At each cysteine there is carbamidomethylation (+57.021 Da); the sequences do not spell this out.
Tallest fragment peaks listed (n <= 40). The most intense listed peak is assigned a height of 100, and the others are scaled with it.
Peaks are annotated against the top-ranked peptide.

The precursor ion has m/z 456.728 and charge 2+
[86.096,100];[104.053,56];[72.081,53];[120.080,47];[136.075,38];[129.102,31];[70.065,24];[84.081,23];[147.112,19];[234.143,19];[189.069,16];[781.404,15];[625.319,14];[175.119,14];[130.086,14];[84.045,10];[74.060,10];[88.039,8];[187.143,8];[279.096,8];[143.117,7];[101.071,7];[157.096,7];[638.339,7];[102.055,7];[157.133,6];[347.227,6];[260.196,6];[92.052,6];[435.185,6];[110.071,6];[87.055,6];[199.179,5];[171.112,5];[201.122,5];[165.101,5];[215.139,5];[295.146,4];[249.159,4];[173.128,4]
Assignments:
72.081  imm(V)
84.081  imm(K-NH3)
86.096  imm(L/I)
88.039  imm(D)
104.053  imm(M)
129.102  y1-H2O
130.086  y1-NH3
136.075  imm(Y)
147.112  y1
157.096  int. GV
173.128  int. IS-CO
189.069  b2
201.122  int. IS
234.143  y2
279.096  int. YD
347.227  y3
435.185  int. GVYD
625.319  y5
781.404  y7
Call: MGVYDISK
Estimated confidence: 99%
PTMs: none; Chemical formula: C40H65N9O13S; Monoisotopic mass: 911.4423 Da; Matched intensity: 69%; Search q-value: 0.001; Precursor neutral mass: 911.441 Da; Stretches of unproven order: Y4-D5

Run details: Recorded for this sample: organism: bacterioplankton community (unclassified bacteria); material: seawater, 0.2-3 µm filter fraction (free-living bacteria); setting: coastal North Sea, 1 m depth, spring phytoplankton bloom; time: sampling day 7; time of day: 9 pm (late); fraction: gel slice 19. The protease here was trypsin. Acquisition: HCD on Q Exactive.